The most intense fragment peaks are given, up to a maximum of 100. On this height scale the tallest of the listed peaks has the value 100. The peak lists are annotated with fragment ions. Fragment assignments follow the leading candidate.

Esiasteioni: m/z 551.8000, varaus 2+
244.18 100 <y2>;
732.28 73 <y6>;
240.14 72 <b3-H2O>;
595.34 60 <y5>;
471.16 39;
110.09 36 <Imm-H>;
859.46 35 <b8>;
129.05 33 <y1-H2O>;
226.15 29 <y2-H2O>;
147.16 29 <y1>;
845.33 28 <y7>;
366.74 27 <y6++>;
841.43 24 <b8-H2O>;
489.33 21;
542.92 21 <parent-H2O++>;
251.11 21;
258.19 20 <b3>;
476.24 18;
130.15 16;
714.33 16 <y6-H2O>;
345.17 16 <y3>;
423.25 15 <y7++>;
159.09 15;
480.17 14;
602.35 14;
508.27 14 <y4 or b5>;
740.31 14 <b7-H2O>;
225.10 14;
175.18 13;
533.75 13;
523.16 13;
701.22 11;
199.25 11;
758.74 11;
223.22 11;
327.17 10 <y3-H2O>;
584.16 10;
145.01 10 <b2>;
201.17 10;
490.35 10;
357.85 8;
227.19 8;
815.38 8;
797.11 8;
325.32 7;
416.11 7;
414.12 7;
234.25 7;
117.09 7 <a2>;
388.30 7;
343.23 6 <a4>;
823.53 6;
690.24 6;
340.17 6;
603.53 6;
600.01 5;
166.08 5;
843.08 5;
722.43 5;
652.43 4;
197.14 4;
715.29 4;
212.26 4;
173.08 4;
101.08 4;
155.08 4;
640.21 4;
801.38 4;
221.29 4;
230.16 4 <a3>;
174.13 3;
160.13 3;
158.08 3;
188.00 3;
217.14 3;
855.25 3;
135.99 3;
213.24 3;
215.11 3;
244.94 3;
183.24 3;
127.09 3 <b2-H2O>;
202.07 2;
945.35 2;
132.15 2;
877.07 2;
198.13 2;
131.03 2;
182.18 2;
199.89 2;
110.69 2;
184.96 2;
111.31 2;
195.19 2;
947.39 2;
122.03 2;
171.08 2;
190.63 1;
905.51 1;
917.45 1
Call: GSLLHSYTPK
Assignment confidence: high
Precursor mass error: +3.3 ppm
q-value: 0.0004
Observed mass: 1101.585 Da

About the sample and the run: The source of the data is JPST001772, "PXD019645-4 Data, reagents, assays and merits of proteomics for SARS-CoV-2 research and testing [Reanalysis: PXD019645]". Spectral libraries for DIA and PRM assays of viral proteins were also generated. The peptides result from digestion with trypsin. MS/MS acquired on Orbitrap Fusion Lumos. Fragment m/z values are accurate only to about 0.5.